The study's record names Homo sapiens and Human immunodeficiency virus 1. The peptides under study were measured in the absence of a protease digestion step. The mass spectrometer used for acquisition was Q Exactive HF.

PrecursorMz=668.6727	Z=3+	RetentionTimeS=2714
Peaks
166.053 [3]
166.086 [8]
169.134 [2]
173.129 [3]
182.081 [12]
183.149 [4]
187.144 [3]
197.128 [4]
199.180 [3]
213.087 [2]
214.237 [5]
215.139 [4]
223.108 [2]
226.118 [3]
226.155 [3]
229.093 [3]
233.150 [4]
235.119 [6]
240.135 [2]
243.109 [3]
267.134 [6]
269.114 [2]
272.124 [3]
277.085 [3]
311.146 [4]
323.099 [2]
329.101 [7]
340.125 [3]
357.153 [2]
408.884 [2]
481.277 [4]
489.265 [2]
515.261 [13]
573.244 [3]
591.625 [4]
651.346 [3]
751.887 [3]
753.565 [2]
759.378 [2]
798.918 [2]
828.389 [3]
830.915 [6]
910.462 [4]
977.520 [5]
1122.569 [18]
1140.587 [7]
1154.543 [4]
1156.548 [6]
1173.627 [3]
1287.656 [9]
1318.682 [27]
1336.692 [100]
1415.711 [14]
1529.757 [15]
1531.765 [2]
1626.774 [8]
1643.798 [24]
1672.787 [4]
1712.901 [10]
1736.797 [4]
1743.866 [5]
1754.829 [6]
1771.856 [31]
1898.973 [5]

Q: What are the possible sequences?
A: VPSRM(ox)KYVYFQNNQIT (99%)

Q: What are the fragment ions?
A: 233.15 y2 | 197.13 b2 | 977.52 b8 | 489.27 b8^2 | 1140.59 b9 | 1287.66 b10 | 1415.71 b11 | 1529.76 b12 | 1643.80 b13 | 1771.86 b14 | 215.14 y2-18 | 1122.57 b9-18 | 1626.77 b13-17 | 1754.83 b14-17 | 169.13 a2 | 1743.87 a14 | 357.15 internal-QNN

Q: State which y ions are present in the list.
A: y2.

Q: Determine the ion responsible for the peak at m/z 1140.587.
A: m/z 1140.587 = b9; the first 9 residues (VPSRMKYVY), charge 1+.